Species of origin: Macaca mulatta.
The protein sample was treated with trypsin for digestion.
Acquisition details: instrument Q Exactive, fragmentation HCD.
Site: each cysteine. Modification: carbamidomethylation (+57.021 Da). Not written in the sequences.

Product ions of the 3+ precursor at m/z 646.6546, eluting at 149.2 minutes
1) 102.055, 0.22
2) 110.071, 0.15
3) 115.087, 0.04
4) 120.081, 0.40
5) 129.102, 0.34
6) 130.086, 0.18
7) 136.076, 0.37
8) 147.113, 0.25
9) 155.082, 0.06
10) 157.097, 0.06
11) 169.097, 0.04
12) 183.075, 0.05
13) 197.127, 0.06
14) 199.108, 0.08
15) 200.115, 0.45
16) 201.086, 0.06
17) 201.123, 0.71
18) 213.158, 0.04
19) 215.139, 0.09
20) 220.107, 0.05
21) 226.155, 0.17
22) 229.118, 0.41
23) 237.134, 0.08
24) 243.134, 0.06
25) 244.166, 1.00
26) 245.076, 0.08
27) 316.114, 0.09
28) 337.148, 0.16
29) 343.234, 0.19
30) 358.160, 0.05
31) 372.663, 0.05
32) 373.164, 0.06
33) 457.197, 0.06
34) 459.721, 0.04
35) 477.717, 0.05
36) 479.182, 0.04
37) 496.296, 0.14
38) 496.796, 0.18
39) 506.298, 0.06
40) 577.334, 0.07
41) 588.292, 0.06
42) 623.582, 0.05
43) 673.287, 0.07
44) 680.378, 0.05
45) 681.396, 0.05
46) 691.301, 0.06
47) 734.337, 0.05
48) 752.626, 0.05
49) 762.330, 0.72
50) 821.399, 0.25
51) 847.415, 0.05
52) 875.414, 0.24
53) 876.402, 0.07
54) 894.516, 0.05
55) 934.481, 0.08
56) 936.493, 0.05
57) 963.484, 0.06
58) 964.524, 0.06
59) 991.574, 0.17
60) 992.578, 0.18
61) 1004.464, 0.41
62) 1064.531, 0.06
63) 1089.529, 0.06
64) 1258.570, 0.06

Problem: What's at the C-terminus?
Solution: Lysine, written K.

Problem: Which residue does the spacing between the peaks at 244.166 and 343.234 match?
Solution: Gap 99.068: valine (V), residue mass 99.068.

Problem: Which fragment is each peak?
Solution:
* 147.113 = y1 +K
* 244.166 = y2 +P
* 343.234 = y3 +V
* 506.298 = y4 +Y
* 577.334 = y5 +A
* 821.399 = y7 +DE
* 934.481 = y8 +L
* 200.115 = b1 +[+43.0058]-R
* 457.197 = b3 +PC
* 691.301 = b5 +FS
* 762.330 = b6 +A
* 875.414 = b7 +L
* 1004.464 = b8 +E
* 129.102 = y1-H2O
* 130.086 = y1-NH3
* 226.155 = y2-H2O
* 673.287 = b5-H2O
* 337.148 = b5-H2O++
* 372.663 = b6-H2O++
* 373.164 = b6-NH3++
* 734.337 = a6
* 183.075 = internal-EA-H2O
* 197.127 = internal-VP
* 201.086 = internal-EA
* 201.123 = internal-LD-CO
* 215.139 = internal-LE-CO
* 229.118 = internal-LD
* 243.134 = internal-LE
* 245.076 = internal-DE
* 316.114 = internal-DEA
* 358.160 = internal-ELD
* 102.055 = Imm-E
* 120.081 = Imm-F
* 136.076 = Imm-Y

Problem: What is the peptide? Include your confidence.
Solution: [+43.0058]-RPCFSALELDEAYVPK - strong

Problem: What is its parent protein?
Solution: Albumin (ALB, Q28522), residues 501 to 516; it is shared, with other genes numbering 1.